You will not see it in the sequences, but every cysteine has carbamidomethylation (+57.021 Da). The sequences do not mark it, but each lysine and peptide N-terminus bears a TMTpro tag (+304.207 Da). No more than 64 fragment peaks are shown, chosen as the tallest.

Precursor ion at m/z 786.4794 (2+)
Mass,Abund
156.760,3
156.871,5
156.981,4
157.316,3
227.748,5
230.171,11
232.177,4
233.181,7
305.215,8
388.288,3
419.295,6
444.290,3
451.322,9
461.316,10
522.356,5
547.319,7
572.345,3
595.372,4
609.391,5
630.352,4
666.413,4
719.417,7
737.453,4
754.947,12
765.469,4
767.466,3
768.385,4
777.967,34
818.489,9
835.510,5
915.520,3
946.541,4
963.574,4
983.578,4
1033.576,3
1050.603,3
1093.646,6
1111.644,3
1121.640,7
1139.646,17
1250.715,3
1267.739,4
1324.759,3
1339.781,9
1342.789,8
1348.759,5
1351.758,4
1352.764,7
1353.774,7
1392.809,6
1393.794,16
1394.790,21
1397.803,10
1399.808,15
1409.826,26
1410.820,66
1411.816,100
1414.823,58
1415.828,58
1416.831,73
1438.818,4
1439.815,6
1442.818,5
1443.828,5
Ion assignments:
451.322: y1+ +K
522.356: y2+ +A
609.391: y3+ +S
737.453: y4+ +Q
983.578: y6+ +FV
1111.644: y7+ +Q
461.316: b1+ +R
835.510: b4+ +QFV
963.574: b5+ +Q
1050.603: b6+ +S
1121.640: b7+ +A
1093.646: y7-H2O+
547.319: y7-H2O++
572.345: b2-NH3+
719.417: b3-NH3+
818.489: b4-NH3+
946.541: b5-NH3+
1033.576: b6-NH3+
777.967: precursor-NH3++
305.215: intact tag
Suggested sequence: RQFVQSAK
Assignment confidence: confident, 99%
Molecular formula: C58[13C]14H120N16[15N]4O18
Theoretical neutral mass: 1570.9441 Da
Share of listed intensity explained: 18%
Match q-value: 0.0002
Order not shown by the fragments: F3-V4

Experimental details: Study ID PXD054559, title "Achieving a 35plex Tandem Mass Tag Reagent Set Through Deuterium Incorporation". The biological source of the sample is Homo sapiens. The enzyme used for digestion was trypsin. Fragmentation by HCD.